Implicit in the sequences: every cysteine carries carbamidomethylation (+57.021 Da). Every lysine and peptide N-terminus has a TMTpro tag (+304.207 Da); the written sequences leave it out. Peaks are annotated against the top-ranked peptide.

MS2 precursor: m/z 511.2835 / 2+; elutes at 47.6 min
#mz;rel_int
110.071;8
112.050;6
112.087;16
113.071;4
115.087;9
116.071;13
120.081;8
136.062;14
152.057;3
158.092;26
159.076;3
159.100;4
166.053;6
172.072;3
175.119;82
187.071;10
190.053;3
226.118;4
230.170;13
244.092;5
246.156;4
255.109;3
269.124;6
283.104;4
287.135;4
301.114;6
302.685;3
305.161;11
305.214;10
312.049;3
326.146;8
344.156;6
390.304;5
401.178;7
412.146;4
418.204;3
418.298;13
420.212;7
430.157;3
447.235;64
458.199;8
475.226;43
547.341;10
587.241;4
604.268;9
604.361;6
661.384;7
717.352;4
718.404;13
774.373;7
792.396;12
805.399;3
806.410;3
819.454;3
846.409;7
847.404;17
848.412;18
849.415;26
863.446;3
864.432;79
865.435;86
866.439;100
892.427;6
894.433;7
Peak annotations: imm(R-17) (112.087); y(1)-17 (158.092); internal GGG (172.072); y(1) (175.119); internal EGG (244.092); y(2)-17 (287.135); internal EGGG (301.114); whole tag (305.214); y(3)-17 (344.156); a(1) (390.304); y(4)-17 (401.178); y(4) (418.204); b(1) (418.298); y(5)-17 (458.199); y(5) (475.226); b(2) (547.341); y(6)-17 (587.241); y(6) (604.268); b(3) (604.361); b(4) (661.384); b(5) (718.404)
Interpretation: LEGGGER [0.99]
Modified residues: only the fixed ones; Chemical formula: C36[13C]7H73N11[15N]2O15; Calculated mass: 1020.5525 Da; Mass error: -0.0 ppm; Explained intensity: 32%; Bond coverage: 6 of 6; Observed mass: 1020.552 Da; Residues whose order the peaks leave open: none

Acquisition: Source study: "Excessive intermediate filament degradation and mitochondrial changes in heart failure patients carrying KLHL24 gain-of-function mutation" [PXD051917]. Sample species: Homo sapiens. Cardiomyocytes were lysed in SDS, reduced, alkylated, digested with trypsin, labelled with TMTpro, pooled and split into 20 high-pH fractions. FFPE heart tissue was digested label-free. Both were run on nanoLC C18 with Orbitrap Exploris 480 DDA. Protease: trypsin. These are HCD spectra acquired on Orbitrap Exploris 480.